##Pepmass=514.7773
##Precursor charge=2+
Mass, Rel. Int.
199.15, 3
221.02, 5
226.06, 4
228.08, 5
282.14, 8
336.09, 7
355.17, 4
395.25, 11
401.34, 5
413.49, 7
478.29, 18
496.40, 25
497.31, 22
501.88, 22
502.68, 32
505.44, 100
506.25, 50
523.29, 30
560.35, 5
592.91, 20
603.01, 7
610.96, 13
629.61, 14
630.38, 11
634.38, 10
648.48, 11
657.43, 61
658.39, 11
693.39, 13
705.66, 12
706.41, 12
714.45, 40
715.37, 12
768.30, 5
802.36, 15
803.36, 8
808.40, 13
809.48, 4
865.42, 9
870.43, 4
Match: YGDGIQLTR[Label:13C(6)] [almost certain, 99%]
PTMs: a heavy SILAC label on R9; Chemical formula: C38[13C]6H71N13O15; Monoisotopic mass: 1027.5394 Da; Precursor error: +0.6 ppm; Intensity explained: 31%; Cleavages seen: 6 of 8; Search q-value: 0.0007; Neutral mass: 1027.540 Da
Ions assigned: 221.02 b2, 282.14 y2, 336.09 b3, 395.25 y3, 505.44 parent-18^2, 523.29 y4, 634.38 b6, 693.39 y6, 808.40 y7, 809.48 y7 isotope, 865.42 y8

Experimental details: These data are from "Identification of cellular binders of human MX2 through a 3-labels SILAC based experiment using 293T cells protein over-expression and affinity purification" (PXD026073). Taxonomy: Homo sapiens. Protease for the digest: trypsin. MS used: LTQ Orbitrap Velos. Fragment m/z values are accurate only to about 0.5.